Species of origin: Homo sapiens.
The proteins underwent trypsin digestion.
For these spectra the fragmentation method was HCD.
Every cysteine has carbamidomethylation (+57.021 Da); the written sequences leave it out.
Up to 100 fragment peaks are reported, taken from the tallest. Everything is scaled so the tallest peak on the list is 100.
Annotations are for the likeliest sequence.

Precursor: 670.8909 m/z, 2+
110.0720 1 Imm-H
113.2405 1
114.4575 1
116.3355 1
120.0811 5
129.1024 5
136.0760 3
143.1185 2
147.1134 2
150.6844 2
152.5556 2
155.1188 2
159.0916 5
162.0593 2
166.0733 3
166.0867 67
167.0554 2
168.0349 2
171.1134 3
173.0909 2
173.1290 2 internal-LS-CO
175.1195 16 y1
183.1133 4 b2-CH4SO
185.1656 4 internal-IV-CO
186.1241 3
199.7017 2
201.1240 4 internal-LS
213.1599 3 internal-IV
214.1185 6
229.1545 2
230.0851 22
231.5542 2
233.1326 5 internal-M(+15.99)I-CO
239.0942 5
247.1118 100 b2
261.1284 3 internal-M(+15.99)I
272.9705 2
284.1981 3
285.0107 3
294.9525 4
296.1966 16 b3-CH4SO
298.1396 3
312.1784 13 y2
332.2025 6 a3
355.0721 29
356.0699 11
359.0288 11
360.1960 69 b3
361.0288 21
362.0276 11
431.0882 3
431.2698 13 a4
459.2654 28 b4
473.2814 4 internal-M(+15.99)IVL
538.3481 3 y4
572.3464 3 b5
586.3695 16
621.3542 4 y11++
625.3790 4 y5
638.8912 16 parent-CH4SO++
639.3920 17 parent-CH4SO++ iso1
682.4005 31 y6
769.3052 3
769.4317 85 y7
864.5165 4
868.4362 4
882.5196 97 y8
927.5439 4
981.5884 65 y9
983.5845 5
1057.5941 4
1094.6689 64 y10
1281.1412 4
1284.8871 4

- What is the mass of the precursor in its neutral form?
  From (m/z − 1.00728) × 2 we get 1339.767 Da.

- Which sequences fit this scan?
  VM(+15.99)IVLSGSLLHR
Conf.: 99%